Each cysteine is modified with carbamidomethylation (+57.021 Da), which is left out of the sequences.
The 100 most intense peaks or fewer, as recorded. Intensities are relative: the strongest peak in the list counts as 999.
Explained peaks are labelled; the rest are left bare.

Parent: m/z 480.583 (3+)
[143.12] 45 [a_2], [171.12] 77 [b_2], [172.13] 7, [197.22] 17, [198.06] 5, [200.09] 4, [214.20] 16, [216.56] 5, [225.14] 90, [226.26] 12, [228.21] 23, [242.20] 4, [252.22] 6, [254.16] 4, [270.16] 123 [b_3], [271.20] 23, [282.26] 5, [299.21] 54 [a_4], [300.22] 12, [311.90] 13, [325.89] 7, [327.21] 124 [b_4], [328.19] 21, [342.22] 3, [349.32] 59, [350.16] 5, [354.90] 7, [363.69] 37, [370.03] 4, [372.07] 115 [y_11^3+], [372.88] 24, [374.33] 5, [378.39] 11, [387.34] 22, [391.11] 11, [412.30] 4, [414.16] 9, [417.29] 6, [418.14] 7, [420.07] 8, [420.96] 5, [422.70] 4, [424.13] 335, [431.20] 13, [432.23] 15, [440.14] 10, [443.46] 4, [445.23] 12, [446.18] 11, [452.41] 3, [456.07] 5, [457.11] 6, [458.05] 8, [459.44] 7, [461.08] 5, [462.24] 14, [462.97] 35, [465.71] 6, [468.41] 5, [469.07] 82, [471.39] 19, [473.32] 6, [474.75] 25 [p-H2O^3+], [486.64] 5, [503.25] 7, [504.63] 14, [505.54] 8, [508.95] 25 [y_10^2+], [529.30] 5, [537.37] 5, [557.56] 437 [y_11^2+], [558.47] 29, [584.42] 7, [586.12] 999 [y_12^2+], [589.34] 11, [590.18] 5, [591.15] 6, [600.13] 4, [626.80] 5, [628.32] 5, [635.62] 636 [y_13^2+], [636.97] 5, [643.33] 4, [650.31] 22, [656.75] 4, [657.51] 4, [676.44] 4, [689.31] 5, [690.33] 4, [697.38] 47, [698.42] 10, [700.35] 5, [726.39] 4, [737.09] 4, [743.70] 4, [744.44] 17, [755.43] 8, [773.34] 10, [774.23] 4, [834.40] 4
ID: GLVGPP[+15.9949]GSRGNP[+15.9949]GSR - 35%

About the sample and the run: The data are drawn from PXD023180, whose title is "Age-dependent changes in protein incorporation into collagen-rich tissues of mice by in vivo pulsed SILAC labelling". Species: Mus musculus. Sample details: treatment: pulsed SILAC heavy lysine diet. Enzyme used for proteolysis: trypsin. Fragmentation = CID. The fragment scans are low resolution (about ±0.5 m/z).